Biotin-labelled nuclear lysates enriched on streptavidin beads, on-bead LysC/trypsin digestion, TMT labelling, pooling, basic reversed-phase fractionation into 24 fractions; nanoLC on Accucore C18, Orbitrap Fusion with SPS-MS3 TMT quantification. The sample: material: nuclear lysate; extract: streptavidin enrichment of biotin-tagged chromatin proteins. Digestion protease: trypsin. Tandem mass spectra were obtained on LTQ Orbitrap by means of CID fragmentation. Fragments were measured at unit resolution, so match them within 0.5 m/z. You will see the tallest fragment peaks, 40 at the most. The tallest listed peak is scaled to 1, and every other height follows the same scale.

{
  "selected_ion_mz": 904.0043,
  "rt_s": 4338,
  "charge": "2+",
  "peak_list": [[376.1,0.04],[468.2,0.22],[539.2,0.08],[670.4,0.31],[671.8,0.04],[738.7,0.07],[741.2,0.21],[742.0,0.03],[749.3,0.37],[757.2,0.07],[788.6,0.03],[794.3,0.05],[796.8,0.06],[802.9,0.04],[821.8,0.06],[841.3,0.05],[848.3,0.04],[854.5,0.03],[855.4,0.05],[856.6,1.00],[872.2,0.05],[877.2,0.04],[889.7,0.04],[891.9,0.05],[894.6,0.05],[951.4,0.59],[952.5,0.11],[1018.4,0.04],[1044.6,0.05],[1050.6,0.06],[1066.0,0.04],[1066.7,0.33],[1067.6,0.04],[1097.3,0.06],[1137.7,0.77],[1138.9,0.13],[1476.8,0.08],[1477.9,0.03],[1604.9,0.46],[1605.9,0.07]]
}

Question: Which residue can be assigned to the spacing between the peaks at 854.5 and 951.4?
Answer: The match is proline (P): gap 96.9, residue mass 97.1.

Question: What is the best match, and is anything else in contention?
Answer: [TMT6plex]-TPESIVPIAPELQPS
Certainty: 0.98

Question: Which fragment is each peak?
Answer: b3-H2O = 539.2 | y6 = 670.4 | y8 = 854.5 | b6 = 856.6 | y9 = 951.4 | y9 isotope = 952.5 | y10 = 1050.6 | b8 = 1066.7 | b8 isotope = 1067.6 | b9 = 1137.7 | b9 isotope = 1138.9 | b13 = 1604.9 | b13 isotope = 1605.9

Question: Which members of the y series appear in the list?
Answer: y6, y8, y9 and y10.

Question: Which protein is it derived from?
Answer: Mediator of DNA damage checkpoint protein 1 (MDC1, Q14676), residues 1567 to 1581.

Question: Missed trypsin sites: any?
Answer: Zero.

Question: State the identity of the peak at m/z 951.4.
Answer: m/z 951.4 is assigned as y9, that is, the last 9 residues (PIAPELQPS), charge 1+.